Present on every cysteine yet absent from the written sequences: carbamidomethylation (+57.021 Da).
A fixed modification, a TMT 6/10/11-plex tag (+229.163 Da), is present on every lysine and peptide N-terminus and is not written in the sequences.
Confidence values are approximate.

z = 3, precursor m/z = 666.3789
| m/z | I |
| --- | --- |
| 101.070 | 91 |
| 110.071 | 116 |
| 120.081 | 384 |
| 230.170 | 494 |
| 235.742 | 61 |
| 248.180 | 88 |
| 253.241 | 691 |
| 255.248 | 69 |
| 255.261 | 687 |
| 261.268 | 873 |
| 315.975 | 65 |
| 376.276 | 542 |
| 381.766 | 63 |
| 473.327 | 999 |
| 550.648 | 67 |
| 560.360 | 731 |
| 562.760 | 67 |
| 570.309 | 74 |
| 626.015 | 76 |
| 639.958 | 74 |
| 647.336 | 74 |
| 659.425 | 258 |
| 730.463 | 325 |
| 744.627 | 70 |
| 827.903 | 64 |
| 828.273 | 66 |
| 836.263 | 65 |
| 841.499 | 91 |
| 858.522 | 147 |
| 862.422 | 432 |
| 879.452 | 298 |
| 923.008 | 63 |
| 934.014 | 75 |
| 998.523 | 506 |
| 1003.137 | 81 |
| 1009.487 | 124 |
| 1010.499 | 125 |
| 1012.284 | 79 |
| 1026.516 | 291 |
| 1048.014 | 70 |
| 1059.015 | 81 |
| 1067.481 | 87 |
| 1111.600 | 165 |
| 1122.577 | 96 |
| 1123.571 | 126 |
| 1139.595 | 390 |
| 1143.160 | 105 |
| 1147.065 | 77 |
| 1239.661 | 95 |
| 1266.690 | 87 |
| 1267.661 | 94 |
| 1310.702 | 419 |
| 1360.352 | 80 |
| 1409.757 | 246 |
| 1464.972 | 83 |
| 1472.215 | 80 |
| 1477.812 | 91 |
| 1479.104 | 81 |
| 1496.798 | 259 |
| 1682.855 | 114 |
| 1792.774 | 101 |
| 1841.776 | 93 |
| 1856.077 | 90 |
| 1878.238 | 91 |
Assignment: YRDTNFLQAVSPK
Est. probability: 0.99
Molecular formula: C85[13C]8H147N21[15N]2O25 | Calculated monoisotopic mass: 1996.1148 Da | Mass error: +0.1 ppm | Explained intensity: 53% | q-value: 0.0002 | Protein's organism: Mytilus galloprovincialis
Peak assignments: 376.28 is y1, 473.33 is y2, 560.36 is y3, 659.43 is y4, 730.46 is y5, 858.52 is y6, 879.45 is b5, 1026.52 is b6, 1139.60 is b7, 570.31 is b7^2+, 1267.66 is b8, 841.50 is y6-NH3, 647.34 is b3-NH3, 862.42 is b5-NH3, 1009.49 is b6-NH3, 1122.58 is b7-NH3, 998.52 is a6, 1111.60 is a7, 1239.66 is a8, 101.07 is imm. Q, 120.08 is imm. F, 230.17 is tag ion, 1123.57 is b7-NH3 isotope

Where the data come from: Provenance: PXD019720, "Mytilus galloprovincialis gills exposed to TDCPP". The material is from Mytilus galloprovincialis. Sample details: run type: fraction series; material: gills; mixed conditions: control, solvent control (acetone) and TDCPP 10 µg/L at 7 and 28 days; extract: high pH reversed-phase peptide fraction; fraction: fraction 7. Cleavage enzyme: trypsin. The peptides were measured on LTQ Orbitrap Elite.